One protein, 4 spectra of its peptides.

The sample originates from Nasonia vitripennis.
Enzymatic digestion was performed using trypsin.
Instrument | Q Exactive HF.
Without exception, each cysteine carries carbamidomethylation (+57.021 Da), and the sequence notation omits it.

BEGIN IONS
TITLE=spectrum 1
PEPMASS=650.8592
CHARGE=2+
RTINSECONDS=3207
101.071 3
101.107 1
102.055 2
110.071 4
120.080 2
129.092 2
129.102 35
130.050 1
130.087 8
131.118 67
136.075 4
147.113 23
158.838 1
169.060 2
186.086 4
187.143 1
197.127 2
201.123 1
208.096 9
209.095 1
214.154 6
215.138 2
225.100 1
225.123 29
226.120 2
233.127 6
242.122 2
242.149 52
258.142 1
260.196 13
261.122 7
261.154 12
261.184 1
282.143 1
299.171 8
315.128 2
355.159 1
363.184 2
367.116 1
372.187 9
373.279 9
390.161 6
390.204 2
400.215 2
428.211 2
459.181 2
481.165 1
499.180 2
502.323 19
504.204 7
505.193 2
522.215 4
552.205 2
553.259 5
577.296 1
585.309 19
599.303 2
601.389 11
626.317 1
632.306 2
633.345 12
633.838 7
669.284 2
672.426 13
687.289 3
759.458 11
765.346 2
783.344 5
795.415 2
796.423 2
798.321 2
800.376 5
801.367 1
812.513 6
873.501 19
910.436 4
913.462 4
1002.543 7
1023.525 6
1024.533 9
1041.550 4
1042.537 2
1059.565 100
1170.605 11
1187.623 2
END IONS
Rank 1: LQGENSAVELLK (prob. 99%)
Fragment ions: 147.113 -> y_1, 260.196 -> y_2, 373.279 -> y_3, 502.323 -> y_4, 601.389 -> y_5, 672.426 -> y_6, 759.458 -> y_7, 873.501 -> y_8, 1002.543 -> y_9, 1059.565 -> y_10, 1187.623 -> y_11, 242.149 -> b_2, 299.171 -> b_3, 428.211 -> b_4, 129.102 -> y_1-H2O, 130.087 -> y_1-NH3, 1041.550 -> y_10-H2O, 1042.537 -> y_10-NH3, 1170.605 -> y_11-NH3, 585.309 -> y_11-H2O++, 225.123 -> b_2-NH3, 282.143 -> b_3-NH3, 214.154 -> a_2, 400.215 -> a_4, 186.086 -> int QG, 258.142 -> int SAV, 315.128 -> int QGE, 372.187 -> int NSAV, 101.071 -> Q immonium, 101.107 -> K immonium, 102.055 -> E immonium

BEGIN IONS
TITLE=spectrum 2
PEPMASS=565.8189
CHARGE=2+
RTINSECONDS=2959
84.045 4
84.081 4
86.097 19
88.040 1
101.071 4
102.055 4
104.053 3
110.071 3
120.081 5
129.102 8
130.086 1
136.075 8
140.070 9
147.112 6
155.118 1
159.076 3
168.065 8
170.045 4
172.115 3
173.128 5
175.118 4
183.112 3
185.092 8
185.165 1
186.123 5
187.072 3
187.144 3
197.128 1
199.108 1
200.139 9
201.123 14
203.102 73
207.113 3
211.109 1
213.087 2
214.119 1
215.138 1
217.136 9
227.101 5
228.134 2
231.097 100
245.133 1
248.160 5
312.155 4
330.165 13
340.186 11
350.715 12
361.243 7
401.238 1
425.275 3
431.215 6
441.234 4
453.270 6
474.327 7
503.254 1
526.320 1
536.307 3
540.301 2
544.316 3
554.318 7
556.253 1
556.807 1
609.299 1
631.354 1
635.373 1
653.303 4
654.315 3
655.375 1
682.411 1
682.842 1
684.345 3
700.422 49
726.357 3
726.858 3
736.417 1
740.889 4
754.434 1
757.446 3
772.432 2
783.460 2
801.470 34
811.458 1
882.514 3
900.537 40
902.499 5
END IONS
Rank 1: TEVTPELLTK (prob. 99%)
Fragment ions: 147.112 -> y_1, 248.160 -> y_2, 361.243 -> y_3, 474.327 -> y_4, 700.422 -> y_6, 350.715 -> y_6++, 801.470 -> y_7, 401.238 -> y_7++, 900.537 -> y_8, 231.097 -> b_2, 330.165 -> b_3, 431.215 -> b_4, 129.102 -> y_1-H2O, 130.086 -> y_1-NH3, 682.411 -> y_6-H2O, 783.460 -> y_7-H2O, 213.087 -> b_2-H2O, 312.155 -> b_3-H2O, 203.102 -> a_2, 556.807 -> parent-H2O++, 173.128 -> int VT-CO, 183.112 -> int VT-H2O, 187.144 -> int LT-CO, 197.128 -> int LT-H2O, 199.108 -> int TP, 201.123 -> int VT, 215.138 -> int LT, 227.101 -> int PE, 340.186 -> int PEL, 441.234 -> int TPEL, 453.270 -> int PELL, 554.318 -> int PELLT, 84.045 -> E-H2O immonium, 84.081 -> K-NH3 immonium, 86.097 -> L/I immonium, 102.055 -> E immonium

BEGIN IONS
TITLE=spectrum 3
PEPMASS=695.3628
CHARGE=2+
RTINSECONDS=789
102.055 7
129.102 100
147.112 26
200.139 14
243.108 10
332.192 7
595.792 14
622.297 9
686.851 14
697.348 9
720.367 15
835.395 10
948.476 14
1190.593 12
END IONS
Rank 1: AKNQLDKMENAK (prob. 99%)
Fragment ions: 147.112 -> y_1, 332.192 -> y_3, 720.367 -> y_6, 835.395 -> y_7, 948.476 -> y_8, 1190.593 -> y_10, 595.792 -> y_10++, 200.139 -> b_2, 622.297 -> b_11++, 129.102 -> y_1-H2O, 686.851 -> parent-NH3++, 243.108 -> int NQ, 102.055 -> E immonium

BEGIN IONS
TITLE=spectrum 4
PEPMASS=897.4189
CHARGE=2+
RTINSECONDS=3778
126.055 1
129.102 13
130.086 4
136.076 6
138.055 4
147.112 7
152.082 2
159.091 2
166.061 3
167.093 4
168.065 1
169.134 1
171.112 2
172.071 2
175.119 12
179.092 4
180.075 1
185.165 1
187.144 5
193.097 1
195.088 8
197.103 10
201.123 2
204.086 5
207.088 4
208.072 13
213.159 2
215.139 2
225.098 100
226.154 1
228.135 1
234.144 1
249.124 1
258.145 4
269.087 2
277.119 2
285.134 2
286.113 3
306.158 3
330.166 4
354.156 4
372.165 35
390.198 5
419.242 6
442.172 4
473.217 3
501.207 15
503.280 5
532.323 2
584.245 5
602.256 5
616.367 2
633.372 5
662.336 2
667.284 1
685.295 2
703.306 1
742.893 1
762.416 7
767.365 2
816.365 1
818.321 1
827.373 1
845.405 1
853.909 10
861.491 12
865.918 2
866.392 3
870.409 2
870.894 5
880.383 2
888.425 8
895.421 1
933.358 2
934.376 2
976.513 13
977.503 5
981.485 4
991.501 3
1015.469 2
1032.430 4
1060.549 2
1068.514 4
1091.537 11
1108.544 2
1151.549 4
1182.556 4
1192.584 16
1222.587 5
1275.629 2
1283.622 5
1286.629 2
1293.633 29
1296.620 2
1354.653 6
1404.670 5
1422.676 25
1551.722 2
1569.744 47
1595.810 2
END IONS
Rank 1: SHFETTDDVETIIMR (prob. 99%)
Fragment ions: 175.119 -> y_1, 306.158 -> y_2, 419.242 -> y_3, 532.323 -> y_4, 633.372 -> y_5, 762.416 -> y_6, 861.491 -> y_7, 976.513 -> y_8, 1091.537 -> y_9, 1192.584 -> y_10, 1293.633 -> y_11, 1422.676 -> y_12, 1569.744 -> y_13, 853.909 -> y_14++, 225.098 -> b_2, 372.165 -> b_3, 501.207 -> b_4, 602.256 -> b_5, 703.306 -> b_6, 933.358 -> b_8, 1032.430 -> b_9, 1275.629 -> y_11-H2O, 1404.670 -> y_12-H2O, 1551.722 -> y_13-H2O, 207.088 -> b_2-H2O, 354.156 -> b_3-H2O, 584.245 -> b_5-H2O, 685.295 -> b_6-H2O, 197.103 -> a_2, 888.425 -> parent-H2O++, 187.144 -> int TI-CO, 215.139 -> int TI, 249.124 -> int FE-CO, 277.119 -> int FE, 285.134 -> int HF, 330.166 -> int VET

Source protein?
La protein homolog (100121050, A0A7M7IYU5).

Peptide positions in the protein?
TEVTPELLTK (61-70), SHFETTDDVETIIMR (181-195), AKNQLDKMENAK (259-270), LQGENSAVELLK (330-341).

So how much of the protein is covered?
12% of the sequence (49 out of 414 residues).